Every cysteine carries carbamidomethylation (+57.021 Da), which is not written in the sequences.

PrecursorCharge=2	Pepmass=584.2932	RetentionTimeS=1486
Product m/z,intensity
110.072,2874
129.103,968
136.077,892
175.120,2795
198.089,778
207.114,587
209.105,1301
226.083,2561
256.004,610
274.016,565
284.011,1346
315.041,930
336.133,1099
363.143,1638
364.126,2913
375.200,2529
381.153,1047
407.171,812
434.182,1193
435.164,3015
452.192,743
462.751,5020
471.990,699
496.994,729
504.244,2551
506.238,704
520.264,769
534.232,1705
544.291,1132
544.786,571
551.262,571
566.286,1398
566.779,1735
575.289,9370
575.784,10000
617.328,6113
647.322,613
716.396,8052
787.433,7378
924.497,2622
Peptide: QDHAVLEAER
Confidence: 99%
Modifications: none; Molecular formula: C48H78N16O18; Theoretical neutral mass: 1166.5680 Da; Share of listed intensity explained: 83%; Backbone bonds with an ion: 8 of 9; Organism: Homo sapiens
Ions assigned: y1 (175.120); y3 (375.200); y4 (504.244); y5 (617.328); y6 (716.396); y7 (787.433); y8 (924.497); y8(2+) (462.751); y9(2+) (520.264); b3 (381.153); b4 (452.192); b5 (551.262); b2-H2O (226.083); b3-H2O (363.143); b3-NH3 (364.126); b4-H2O (434.182); b4-NH3 (435.164); b5-NH3 (534.232); b6-NH3 (647.322); parent-H2O(2+) (575.289); parent-NH3(2+) (575.784); internal HA (209.105); Imm-H (110.072)

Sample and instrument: Taxon: Homo sapiens. Note that fragmentation was by HCD.